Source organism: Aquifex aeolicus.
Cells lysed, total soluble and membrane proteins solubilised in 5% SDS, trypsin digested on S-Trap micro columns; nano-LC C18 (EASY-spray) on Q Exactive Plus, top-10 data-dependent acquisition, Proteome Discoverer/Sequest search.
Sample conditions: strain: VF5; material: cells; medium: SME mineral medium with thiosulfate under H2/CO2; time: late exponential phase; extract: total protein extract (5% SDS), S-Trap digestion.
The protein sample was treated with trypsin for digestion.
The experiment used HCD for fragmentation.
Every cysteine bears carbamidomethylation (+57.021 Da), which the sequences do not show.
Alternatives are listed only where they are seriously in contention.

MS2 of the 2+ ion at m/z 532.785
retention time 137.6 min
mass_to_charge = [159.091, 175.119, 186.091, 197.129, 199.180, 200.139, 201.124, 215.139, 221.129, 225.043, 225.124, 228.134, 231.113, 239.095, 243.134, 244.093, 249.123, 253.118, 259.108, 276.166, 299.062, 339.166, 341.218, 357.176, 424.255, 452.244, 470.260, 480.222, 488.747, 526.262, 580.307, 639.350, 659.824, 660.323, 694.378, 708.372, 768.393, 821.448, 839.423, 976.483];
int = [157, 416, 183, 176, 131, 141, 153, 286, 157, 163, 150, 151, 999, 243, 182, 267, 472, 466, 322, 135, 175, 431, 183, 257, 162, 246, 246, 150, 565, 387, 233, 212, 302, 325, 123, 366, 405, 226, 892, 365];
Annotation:
mz,ion
253.118,y2+ +FS
243.134,b2+ +EL
357.176,b3+ +N
470.260,b4+ +L
225.124,b2-H2O+
339.166,b3-H2O+
452.244,b4-H2O+
694.378,b7-NH3+
215.139,a2+
341.218,internal-LNL
Peptide: ELNLLAGTFS
ID confidence: good
Modifications: none; Calculated mass: 1063.5550 Da; Explained intensity: 22%; Bonds covered: 4 of 9; Neutral mass: 1063.555 Da; Residues whose order the peaks leave open: E1-L2, L5-T8, F9-S10